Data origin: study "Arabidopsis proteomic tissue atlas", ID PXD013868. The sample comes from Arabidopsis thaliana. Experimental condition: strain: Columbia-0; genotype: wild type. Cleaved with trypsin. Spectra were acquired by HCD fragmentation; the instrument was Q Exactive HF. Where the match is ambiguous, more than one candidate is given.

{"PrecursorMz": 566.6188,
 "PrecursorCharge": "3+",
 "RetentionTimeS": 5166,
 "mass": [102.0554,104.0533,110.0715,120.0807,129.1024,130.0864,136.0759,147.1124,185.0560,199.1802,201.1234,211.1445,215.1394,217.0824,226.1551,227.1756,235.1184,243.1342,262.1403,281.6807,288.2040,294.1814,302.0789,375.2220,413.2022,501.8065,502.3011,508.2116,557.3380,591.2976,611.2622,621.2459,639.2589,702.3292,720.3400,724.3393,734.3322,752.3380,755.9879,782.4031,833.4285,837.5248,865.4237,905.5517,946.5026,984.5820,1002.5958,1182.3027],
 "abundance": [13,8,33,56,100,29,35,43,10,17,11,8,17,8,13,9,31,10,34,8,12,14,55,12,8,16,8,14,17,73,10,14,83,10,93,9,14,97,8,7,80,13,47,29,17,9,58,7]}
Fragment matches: 147.1124 is y1, 262.1403 is y2, 375.2220 is y3, 591.2976 is y5, 720.3400 is y6, 833.4285 is y7, 946.5026 is y8, 235.1184 is b2, 508.2116 is b5, 639.2589 is b6, 752.3380 is b7, 865.4237 is b8, 129.1024 is y1-H2O, 130.0864 is y1-NH3, 702.3292 is y6-H2O, 621.2459 is b6-H2O, 734.3322 is b7-H2O, 611.2622 is a6, 724.3393 is a7, 199.1802 is int(LL-CO), 215.1394 is int(LE-CO), 217.0824 is int(ES), 227.1756 is int(LL), 243.1342 is int(LE), 102.0554 is E immonium, 104.0533 is M immonium, 110.0715 is H immonium
Putative peptide: HPSADMLLLESELDK, probability 99%
Modifications: none; Chemical formula: C73H120N18O26S; Precursor mass error: +0.2 ppm; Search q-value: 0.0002; Protein match: Probable fructokinase-7 (At5g51830, Q9FLH8); Taxon: Arabidopsis thaliana; Neutral mass: 1696.835 Da